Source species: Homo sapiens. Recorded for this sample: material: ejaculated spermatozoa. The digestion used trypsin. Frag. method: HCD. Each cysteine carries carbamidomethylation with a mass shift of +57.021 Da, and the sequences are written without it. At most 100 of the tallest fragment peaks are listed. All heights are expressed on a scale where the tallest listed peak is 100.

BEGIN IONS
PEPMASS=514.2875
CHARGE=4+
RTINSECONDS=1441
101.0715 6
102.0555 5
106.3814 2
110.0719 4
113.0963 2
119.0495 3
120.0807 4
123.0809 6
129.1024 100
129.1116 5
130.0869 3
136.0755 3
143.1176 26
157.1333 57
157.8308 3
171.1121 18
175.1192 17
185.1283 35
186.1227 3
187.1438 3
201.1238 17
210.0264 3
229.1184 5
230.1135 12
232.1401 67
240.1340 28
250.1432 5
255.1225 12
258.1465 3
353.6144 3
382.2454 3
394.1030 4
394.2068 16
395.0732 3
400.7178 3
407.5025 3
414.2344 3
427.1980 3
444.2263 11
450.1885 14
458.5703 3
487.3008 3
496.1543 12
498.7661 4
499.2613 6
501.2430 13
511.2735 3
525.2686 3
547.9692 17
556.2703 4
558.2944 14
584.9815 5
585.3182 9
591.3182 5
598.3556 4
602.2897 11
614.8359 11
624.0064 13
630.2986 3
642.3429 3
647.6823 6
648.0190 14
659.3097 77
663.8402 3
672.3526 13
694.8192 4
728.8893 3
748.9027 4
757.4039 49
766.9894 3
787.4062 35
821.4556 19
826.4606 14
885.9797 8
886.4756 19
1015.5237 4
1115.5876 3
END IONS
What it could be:
1. LAVEKGIDLTQVKGTGPDGR: 99%
Elemental formula: C88H152N26O30
Calculated mass: 2053.1168 Da
Precursor mass error: +2.0 ppm
Explained intensity: 71%
Bonds covered: 17 of 19
From protein: Dihydrolipoyllysine-residue acetyltransferase component of pyruvate dehydrogenase complex, mitochondrial (DLAT, P10515)
Taxon: Homo sapiens
Order taken from the database: T10-Q11, P17-D18
Peak assignments: [(101.0715, "immonium Q"), (102.0555, "immonium E"), (143.1176, "internal-AV-CO"), (157.1333, "a2"), (171.1121, "internal-AV"), (175.1192, "y1"), (185.1283, "b2"), (186.1227, "internal-KG"), (201.1238, "internal-VE-CO"), (229.1184, "internal-VE"), (230.1135, "internal-TQ"), (232.1401, "y2"), (240.1340, "internal-EK-H2O"), (258.1465, "internal-EK"), (394.2068, "y8^2+"), (414.2344, "internal-VEKG"), (427.1980, "y4-NH3"), (444.2263, "y4"), (498.7661, "y10-H2O^2+"), (499.2613, "y10-NH3^2+"), (501.2430, "y5"), (547.9692, "y16^3+"), (558.2944, "y11^2+"), (598.3556, "b6"), (602.2897, "y6"), (614.8359, "y12^2+"), (624.0064, "y18^3+"), (647.6823, "y19^3+"), (659.3097, "y7"), (663.8402, "y13-NH3^2+"), (672.3526, "y13^2+"), (728.8893, "y14^2+"), (757.4039, "y15^2+"), (787.4062, "y8"), (821.4556, "y16^2+"), (826.4606, "b8"), (885.9797, "y17^2+"), (886.4756, "y9"), (1115.5876, "y11")]